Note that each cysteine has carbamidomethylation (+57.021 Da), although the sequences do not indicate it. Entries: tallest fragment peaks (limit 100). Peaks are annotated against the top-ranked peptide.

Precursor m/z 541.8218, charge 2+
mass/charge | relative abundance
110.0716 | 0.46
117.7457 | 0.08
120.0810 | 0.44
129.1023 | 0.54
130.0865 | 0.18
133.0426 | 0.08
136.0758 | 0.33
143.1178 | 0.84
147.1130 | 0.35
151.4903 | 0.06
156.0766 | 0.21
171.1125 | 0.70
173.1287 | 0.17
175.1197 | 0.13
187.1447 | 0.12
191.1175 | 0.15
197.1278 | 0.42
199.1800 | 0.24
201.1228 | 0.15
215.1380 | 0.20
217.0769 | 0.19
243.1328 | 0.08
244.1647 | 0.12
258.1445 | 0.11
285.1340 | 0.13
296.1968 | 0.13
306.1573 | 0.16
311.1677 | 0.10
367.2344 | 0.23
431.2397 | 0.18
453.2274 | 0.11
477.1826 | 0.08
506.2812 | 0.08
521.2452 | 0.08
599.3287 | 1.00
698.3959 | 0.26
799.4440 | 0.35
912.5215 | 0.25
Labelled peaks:
147.11  y1
431.24  y3
599.33  y5
698.40  y6
799.44  y7
912.52  y8
171.11  b2
129.10  y1-H2O
130.09  y1-NH3
367.23  b4-H2O
143.12  a2
173.13  TV-CO internal
187.14  IT-CO internal
197.13  VP internal
201.12  TV internal
215.14  IT internal
285.13  HF internal
306.16  PAH internal
110.07  imm H
120.08  imm F
Sequence: AVITVPAHFK, probability 99%
Theoretical neutral mass: 1081.6284 Da
Share of listed intensity explained: 75%
Backbone bonds with an ion: 6 of 9
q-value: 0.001
From protein: Hsp70-like protein (H312_02450, A0A059EYP3)
Residues: 156-165

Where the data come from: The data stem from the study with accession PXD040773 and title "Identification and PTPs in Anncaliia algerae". Species of origin: Anncaliia algerae. Sample conditions: material: purified polar tubes from germinated spores; extract: total extract: 2.5% SDS with 100 mM DTT. The digest was prepared with trypsin. Fragment spectra were generated by HCD and measured on Q Exactive HF.